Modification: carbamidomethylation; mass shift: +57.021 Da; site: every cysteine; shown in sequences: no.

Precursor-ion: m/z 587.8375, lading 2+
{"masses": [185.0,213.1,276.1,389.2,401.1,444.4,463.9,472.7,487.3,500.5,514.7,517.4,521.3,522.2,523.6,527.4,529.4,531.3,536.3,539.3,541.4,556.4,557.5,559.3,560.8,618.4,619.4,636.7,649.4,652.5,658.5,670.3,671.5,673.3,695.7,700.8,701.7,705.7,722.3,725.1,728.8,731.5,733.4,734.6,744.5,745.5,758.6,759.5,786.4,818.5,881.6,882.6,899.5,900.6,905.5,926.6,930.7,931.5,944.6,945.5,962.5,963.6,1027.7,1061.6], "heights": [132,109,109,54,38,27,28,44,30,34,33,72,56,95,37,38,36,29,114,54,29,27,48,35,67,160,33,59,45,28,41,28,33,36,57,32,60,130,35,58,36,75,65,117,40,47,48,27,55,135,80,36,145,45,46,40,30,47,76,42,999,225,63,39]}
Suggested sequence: LVGSSLTQLKE (0.99)
PTMs: none | Formula: C51H91N13O18 | Mass error: -0.0 ppm | Protein match: 26S proteasome regulatory subunit rpn1 (rpn1, P87048) | Location: 71-81 | Order not fixed by the main ion series: none
Labelled peaks:
* 276.1 = y2
* 389.2 = y3
* 517.4 = y4
* 618.4 = y5
* 731.5 = y6
* 818.5 = y7
* 905.5 = y8
* 962.5 = y9
* 1061.6 = y10
* 531.3 = y10++
* 213.1 = b2
* 658.5 = b7
* 786.4 = b8
* 899.5 = b9
* 1027.7 = b10
* 944.6 = y9-H2O
* 522.2 = y10-H2O++
* 539.3 = b6-H2O
* 881.6 = b9-H2O
* 185.0 = a2
* 529.4 = a6
* 619.4 = y5 M+1
* 900.6 = b9 M+1
* 963.6 = y9 M+1

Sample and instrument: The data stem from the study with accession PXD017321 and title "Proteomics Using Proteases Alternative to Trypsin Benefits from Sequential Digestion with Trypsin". This one is from Schizosaccharomyces pombe OY26. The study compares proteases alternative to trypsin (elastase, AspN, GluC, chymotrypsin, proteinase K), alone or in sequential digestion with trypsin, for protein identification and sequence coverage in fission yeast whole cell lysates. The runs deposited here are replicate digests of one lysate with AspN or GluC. Conditions of this sample: strain: oy26; material: whole cell lysate; extract: in-gel digest with GluC. Digested with Glu-C. Measured on LTQ Orbitrap Elite (CID). MS2 resolution: low (0.5 m/z tolerance).